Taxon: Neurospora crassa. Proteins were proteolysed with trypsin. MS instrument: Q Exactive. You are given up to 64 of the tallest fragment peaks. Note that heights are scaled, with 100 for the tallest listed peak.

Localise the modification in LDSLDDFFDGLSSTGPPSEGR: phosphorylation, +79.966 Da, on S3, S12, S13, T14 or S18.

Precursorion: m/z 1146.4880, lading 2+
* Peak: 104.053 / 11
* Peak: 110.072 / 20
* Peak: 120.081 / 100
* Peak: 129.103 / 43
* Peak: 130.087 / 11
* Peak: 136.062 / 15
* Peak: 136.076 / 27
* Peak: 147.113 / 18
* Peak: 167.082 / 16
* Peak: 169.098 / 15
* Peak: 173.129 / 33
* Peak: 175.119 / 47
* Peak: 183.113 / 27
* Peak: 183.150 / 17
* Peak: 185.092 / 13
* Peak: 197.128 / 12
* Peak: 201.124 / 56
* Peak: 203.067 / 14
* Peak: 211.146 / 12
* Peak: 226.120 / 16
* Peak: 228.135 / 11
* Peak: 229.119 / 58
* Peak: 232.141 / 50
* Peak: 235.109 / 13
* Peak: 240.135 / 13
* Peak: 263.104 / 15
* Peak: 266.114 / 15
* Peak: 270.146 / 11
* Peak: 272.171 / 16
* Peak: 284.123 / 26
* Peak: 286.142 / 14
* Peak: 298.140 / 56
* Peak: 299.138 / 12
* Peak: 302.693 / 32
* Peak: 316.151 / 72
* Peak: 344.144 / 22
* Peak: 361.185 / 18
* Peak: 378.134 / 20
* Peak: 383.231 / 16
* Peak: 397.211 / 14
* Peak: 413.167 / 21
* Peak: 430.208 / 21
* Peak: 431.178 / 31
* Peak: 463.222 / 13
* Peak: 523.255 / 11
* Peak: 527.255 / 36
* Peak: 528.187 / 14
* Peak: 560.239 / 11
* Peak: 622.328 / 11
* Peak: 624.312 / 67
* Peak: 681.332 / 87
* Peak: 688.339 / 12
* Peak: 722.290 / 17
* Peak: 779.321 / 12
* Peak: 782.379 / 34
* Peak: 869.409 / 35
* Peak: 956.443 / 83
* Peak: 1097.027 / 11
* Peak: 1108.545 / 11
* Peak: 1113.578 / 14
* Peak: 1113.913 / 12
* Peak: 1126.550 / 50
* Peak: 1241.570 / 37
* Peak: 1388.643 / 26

Site: S18. Peptide: LDSLDDFFDGLSSTGPPS[+79.9663]EGR. ion(s): y(4) at 528.187 and y(6) at 722.290 | fits: S18 | does not fit: T14. ion(s): y(4) at 528.187 and y(6) at 722.290 | fits: S18 | does not fit: S13. The evidence from y(4) at 528.187 and y(6) at 722.290 fits S18 and not S12.

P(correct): 99%
What each peak is: y(1) +R 175.119; y(2) +G 232.141; y(3) +E 361.185; y(4) +S[+79.9663] 528.187; y(6) +PP 722.290; b(2) +LD 229.119; b(3) +S 316.151; y(4)-H3PO4 430.208; y(5)-H3PO4 527.255; y(6)-H3PO4 624.312; y(7)-H3PO4 681.332; y(8)-H3PO4 782.379; y(9)-H3PO4 869.409; y(10)-H3PO4 956.443; y(12)-H3PO4 1126.550; y(13)-H3PO4 1241.570; y(14)-H3PO4 1388.643; b(3)-H2O 298.140; a(2) 201.124; int DS 203.067; int DF-CO 235.109; int DF 263.104; int DGL 286.142; int LDD 344.144; int DDF 378.134; int DSLD 431.178; imm. F 120.081